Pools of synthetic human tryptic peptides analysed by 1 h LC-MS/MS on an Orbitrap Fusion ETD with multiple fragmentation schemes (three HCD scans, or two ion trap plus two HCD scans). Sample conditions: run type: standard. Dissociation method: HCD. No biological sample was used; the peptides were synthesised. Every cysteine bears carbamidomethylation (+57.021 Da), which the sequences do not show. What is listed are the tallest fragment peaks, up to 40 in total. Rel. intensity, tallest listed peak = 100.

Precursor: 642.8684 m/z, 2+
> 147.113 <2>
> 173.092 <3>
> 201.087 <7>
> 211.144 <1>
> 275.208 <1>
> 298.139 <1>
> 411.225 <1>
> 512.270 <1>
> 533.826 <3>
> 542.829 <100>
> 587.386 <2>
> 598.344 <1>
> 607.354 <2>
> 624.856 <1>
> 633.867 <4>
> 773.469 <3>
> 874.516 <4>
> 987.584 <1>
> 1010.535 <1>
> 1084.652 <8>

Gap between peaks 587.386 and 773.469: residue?
They sit 186.083 apart, and that matches tryptophan (W) (residue mass 186.079).

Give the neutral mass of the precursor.
(m/z − 1.00728) × 2 = 1283.722 Da.

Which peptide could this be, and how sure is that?
AEPLTWAQLKK - confident

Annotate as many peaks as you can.
ion	m/z
y1	147.113
a2	173.092
b2	201.087
internal PL	211.144
y2	275.208
b3	298.139
b4	411.225
b5	512.270
y9-H2O++	533.826
y9++	542.829
y5	587.386
y10-H2O++	598.344
y10++	607.354
parent-H2O++	633.867
y6	773.469
y7	874.516
b9	1010.535
y9	1084.652

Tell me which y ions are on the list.
y1, y2, y5, y6, y7, y9 and y10.

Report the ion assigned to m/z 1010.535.
That peak, m/z 1010.535, is b9: the first 9 residues (AEPLTWAQL), charge 1+.

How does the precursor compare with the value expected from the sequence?
The calculated value is m/z 642.8692, and the resulting error is -1.2 ppm.

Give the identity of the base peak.
m/z 542.829 corresponds to y9++, i.e. the last 9 residues (PLTWAQLKK), charge 2+.